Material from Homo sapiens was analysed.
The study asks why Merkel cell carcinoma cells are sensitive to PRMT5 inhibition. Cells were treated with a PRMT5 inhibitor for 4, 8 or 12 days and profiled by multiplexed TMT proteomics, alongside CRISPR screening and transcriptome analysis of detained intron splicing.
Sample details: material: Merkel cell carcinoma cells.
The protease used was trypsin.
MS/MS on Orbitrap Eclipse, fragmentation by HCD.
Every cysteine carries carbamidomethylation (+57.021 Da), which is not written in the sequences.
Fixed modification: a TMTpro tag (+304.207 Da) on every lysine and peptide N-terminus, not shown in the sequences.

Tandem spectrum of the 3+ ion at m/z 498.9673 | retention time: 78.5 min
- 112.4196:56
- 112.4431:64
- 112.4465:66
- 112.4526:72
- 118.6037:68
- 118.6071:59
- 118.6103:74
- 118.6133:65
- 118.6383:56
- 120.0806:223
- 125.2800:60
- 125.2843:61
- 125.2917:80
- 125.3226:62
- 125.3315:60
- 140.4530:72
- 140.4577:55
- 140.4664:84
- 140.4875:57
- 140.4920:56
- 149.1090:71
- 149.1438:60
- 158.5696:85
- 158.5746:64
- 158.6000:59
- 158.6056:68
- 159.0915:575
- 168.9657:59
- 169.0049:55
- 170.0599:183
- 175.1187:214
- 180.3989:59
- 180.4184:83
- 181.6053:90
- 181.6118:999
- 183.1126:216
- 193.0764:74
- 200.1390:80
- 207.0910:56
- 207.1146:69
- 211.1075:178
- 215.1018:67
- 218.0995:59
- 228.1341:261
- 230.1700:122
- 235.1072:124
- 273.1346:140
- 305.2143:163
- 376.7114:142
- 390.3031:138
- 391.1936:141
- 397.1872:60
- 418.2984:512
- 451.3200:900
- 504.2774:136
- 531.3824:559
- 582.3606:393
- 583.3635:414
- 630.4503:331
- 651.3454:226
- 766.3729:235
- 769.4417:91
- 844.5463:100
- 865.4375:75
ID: ILVVDFLTDR [99%]
PTMs: only the fixed ones
Chemical formula: C63[13C]7H116N14[15N]2O19
Intensity explained: 30%
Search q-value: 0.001
Source protein: DNA repair endonuclease XPF (ERCC4, Q92889)
Location: 113-122
Neutral mass: 1493.880 Da
Residues whose order the peaks leave open: T8-D9
Peaks accounted for:
- immonium F, 120.0806
- y1, 175.1187
- intact tag, 305.2143
- a1, 390.3031
- y3, 391.1936
- b1, 418.2984
- y4, 504.2774
- b2, 531.3824
- b3, 630.4503
- y5, 651.3454
- y6, 766.3729
- b5, 844.5463
- y7, 865.4375